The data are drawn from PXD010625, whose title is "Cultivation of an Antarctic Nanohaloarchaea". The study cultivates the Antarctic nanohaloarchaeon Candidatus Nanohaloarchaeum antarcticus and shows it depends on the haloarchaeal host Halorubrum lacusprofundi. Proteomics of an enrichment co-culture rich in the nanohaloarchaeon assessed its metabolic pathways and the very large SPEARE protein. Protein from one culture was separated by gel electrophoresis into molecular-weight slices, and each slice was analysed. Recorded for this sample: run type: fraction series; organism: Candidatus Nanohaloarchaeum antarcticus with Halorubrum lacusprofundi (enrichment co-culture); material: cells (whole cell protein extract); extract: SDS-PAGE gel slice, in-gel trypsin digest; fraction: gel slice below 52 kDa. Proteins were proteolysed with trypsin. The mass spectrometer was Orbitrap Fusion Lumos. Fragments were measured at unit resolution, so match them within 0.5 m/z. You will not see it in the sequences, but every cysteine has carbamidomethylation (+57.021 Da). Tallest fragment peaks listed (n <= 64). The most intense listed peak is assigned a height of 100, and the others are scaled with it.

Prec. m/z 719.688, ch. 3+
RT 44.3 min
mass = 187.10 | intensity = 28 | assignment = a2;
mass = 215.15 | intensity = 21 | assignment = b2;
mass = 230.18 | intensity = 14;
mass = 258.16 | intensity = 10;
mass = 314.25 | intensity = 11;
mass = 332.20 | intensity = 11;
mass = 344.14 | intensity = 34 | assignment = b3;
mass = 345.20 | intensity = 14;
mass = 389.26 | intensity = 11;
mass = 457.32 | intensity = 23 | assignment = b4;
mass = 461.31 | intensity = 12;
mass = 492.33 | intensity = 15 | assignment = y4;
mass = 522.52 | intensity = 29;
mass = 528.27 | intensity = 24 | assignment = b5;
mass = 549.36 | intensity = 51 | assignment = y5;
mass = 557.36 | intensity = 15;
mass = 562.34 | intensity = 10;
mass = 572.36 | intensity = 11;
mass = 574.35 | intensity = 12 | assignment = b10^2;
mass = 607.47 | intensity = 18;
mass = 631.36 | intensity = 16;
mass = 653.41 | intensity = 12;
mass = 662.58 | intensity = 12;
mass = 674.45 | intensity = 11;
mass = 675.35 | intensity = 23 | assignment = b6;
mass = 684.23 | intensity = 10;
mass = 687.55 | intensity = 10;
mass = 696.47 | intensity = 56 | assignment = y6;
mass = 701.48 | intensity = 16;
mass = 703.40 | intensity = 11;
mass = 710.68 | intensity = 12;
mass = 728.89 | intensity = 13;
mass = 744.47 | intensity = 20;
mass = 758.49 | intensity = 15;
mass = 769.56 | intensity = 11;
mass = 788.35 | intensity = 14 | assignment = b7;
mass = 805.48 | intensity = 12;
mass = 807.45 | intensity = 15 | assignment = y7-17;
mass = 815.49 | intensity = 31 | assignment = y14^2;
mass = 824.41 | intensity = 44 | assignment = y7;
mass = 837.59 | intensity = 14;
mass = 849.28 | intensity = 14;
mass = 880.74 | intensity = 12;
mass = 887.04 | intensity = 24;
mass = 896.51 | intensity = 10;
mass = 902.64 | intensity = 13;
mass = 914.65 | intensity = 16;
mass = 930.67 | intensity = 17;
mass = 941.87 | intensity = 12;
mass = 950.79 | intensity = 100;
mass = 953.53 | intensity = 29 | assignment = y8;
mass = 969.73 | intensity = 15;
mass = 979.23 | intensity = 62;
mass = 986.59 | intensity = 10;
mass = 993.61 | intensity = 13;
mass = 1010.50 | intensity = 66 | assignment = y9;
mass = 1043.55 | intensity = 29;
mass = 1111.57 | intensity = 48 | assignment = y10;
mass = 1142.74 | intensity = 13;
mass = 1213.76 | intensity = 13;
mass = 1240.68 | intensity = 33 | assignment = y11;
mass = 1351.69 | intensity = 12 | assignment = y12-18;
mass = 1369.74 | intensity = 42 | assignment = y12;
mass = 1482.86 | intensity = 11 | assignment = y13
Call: DVEIAFIEETGEQFGFGLR
Reliability: 99%
Mods: none
Cleavages seen: 14 of 18
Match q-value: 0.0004
Residues the ladder does not order: D1-V2, F16-R19